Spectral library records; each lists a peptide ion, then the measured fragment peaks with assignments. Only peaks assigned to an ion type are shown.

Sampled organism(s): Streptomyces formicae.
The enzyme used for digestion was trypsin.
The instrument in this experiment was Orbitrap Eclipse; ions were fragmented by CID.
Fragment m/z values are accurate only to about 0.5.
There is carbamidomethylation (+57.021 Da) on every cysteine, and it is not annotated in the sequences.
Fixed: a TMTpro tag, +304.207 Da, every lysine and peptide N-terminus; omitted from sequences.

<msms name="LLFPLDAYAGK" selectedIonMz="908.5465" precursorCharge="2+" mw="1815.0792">
<mass>390.29 418.30 419.32 451.30 503.40 508.39 531.40 532.30 579.33 650.47 678.46 679.44 742.43 813.46 814.48 888.52 899.51 928.51 1003.59 1004.58 1074.64 1075.60 1120.58 1138.63 1139.59 1237.69 1238.62 1267.69 1285.68 1308.77 1309.68 1365.70 1398.76 1399.67</mass>
<h>6.88 20.43 1.34 4.90 2.62 14.69 34.91 3.06 11.01 7.16 62.06 5.96 10.23 33.52 4.20 4.85 3.31 7.59 35.42 4.96 8.04 1.41 2.45 100.00 14.82 9.34 1.39 1.56 39.48 13.26 3.00 4.00 26.27 5.76</h>
<ann>"a1" "b1" "b1 isotope" "y1" "a2" "y2" "b2" "b2 isotope" "y3" "a3" "b3" "b3 isotope" "y4" "y5" "y5 isotope" "b5" "p-H2O^2" "y6" "b6" "b6 isotope" "b7" "b7 isotope" "y8-H2O" "y8" "y8 isotope" "b8" "b8 isotope" "y9-H2O" "y9" "b9" "b9 isotope" "b10" "y10" "y10 isotope"</ann>
</msms>
How sure: very high, 99%

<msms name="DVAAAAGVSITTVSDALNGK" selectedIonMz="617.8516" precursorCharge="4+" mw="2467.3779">
<mass>451.25 508.34 571.35 630.86 655.41 711.91 731.04 755.39 774.40 833.41</mass>
<h>59.58 35.57 100.00 26.21 89.60 45.02 18.00 51.99 43.54 33.23</h>
<ann>"y1" "y2" "b10-H2O^2" "b11^2" "y10^2" "y11^2" "b13^2" "y12^2" "b14^2" "y14^2"</ann>
</msms>
How sure: very high, 99%

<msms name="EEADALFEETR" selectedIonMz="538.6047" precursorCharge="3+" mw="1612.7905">
<mass>276.15 341.12 397.66 405.14 410.68 433.21 467.22 516.27 534.23 605.29 681.36 749.32 820.43 821.37 933.46</mass>
<h>22.88 25.63 14.48 24.80 70.51 14.06 100.00 25.06 26.51 14.02 79.52 13.51 63.37 35.87 24.11</h>
<ann>"y2" "y5^2" "y6^2" "y3" "b5^2" "y7^2" "b6^2" "y4-H2O" "y4" "b8^2" "y5" "b4" "b5" "b5 isotope" "b6"</ann>
</msms>
How sure: very high, 99%

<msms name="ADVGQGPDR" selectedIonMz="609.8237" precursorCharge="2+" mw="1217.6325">
<mass>491.26 600.77 728.37 1044.48</mass>
<h>96.69 54.81 100.00 31.95</h>
<ann>"b2" "p-H2O^2" "y7" "b8"</ann>
</msms>
How sure: very high, 99%

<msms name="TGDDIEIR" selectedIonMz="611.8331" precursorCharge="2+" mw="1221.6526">
<mass>271.13 288.20 406.17 530.38 578.29 602.88 645.33 693.36 806.44 817.39 935.48 936.39 1048.56</mass>
<h>3.79 55.62 3.69 75.59 33.18 88.77 30.83 76.46 9.99 4.51 100.00 7.06 16.22</h>
<ann>"y2-NH3" "y2" "b1" "y4" "b3" "p-H2O^2" "y5" "b4" "b5" "y7" "b6" "b6 isotope" "b7"</ann>
</msms>
How sure: very high, 99%

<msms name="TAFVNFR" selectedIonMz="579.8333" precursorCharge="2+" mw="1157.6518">
<mass>305.11 322.20 406.29 419.18 477.24 535.31 570.79 624.33 682.39 723.47 724.37 753.55 837.43 984.51</mass>
<h>19.24 22.01 34.45 19.81 20.90 32.16 100.00 51.23 31.97 64.15 18.79 22.51 86.75 67.59</h>
<ann>"y2-NH3" "y2" "b1" "y3-NH3" "b2" "y4" "p-H2O^2" "b3" "y5" "b4" "b4 isotope" "y6" "b5" "b6"</ann>
</msms>
How sure: very high, 99%